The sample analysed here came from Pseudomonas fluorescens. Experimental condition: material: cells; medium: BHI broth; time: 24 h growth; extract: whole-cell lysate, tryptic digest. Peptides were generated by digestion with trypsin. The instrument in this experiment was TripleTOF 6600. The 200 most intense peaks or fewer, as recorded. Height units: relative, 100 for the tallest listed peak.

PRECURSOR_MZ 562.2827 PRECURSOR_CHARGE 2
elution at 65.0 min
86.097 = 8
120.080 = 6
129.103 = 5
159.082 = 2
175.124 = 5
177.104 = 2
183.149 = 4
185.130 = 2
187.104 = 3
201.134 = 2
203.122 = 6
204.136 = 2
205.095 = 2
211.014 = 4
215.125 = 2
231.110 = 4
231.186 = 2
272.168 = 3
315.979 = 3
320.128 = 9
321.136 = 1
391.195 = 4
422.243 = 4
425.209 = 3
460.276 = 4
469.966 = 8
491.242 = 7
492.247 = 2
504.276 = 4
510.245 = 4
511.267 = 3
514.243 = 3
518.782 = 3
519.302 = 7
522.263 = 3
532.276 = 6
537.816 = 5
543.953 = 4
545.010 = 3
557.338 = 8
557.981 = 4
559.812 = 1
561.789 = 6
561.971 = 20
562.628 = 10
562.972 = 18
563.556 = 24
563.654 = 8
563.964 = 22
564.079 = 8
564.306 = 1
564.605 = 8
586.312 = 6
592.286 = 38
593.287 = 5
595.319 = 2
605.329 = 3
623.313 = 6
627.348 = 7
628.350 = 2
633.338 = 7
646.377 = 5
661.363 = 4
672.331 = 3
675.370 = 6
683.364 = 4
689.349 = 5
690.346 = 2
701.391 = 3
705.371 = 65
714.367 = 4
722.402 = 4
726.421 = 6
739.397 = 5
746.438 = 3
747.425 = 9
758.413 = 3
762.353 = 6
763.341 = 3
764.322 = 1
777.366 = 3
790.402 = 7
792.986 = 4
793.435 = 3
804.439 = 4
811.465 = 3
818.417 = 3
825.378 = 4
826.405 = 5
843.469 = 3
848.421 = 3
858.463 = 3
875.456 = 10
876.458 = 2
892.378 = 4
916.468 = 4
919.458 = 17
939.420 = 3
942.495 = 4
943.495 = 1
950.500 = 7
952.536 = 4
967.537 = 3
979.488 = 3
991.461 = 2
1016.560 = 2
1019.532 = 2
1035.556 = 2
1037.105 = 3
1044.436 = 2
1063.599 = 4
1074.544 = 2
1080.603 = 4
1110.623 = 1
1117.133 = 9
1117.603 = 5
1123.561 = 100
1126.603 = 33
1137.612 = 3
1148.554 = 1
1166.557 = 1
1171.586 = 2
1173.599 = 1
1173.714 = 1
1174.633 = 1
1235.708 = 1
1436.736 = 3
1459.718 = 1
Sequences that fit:
* GFDVITGQMR (near certain, 99%)
Molecular formula: C48H78N14O15S
Error: +1.5 ppm
Share of listed intensity explained: 36%
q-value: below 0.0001
Observed mass: 1122.551 Da
Residues the ladder does not order: G1-F2, G7-Q8, M9-R10
Ion assignments: 86.097 -> Imm-L/I, 120.080 -> Imm-F, 177.104 -> a2, 205.095 -> b2, 320.128 -> b3, 491.242 -> y4, 492.247 -> y4+i, 532.276 -> b5, 592.286 -> y5, 593.287 -> y5+i, 672.331 -> b7-H2O, 705.371 -> y6, 804.439 -> y7, 818.417 -> b8, 919.458 -> y8, 1123.561 -> prec